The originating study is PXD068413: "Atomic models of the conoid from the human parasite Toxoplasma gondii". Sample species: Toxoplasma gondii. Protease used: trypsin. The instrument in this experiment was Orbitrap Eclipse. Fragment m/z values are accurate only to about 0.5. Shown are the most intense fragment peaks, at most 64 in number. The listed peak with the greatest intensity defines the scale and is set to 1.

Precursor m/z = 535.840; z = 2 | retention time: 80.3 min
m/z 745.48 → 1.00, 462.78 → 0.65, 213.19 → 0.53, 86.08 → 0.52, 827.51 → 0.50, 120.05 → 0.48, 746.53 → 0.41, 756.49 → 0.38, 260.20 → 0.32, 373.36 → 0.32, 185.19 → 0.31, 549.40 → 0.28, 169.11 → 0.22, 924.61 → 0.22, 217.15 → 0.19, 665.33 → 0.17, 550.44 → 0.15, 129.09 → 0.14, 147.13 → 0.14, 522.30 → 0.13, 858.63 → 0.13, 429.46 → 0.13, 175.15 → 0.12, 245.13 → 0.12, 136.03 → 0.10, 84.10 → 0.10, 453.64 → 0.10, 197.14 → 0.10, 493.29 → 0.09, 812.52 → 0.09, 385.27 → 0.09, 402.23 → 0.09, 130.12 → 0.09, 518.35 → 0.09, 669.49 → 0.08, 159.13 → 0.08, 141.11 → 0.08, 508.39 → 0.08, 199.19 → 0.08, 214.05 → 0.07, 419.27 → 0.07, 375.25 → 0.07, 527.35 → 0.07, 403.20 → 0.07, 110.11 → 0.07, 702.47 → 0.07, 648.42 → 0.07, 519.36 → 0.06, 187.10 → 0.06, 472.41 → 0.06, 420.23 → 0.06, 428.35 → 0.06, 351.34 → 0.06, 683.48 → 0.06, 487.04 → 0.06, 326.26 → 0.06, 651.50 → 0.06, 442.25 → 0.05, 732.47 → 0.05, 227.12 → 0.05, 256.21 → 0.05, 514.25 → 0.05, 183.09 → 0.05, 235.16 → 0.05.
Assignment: VLIPVFAVGR, very strong, 99%
Modifications: none; Chemical formula: C52H87N13O11; Calculated mass: 1069.6648 Da; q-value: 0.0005; Protein match: Metallo-beta-lactamase domain-containing protein (TGME49_305640, S8F1R0); Taxon: Toxoplasma gondii; Neutral mass: 1069.665 Da
What each peak is: 86.08 imm(L/I), 120.05 imm(F), 175.15 y1, 185.19 a2, 213.19 b2, 326.26 b3, 373.36 y7(2+), 385.27 y4-17, 402.23 y4, 522.30 b5, 549.40 y5, 648.42 y6, 651.50 b6-18, 669.49 b6, 745.48 y7, 746.53 y7 iso1, 858.63 y8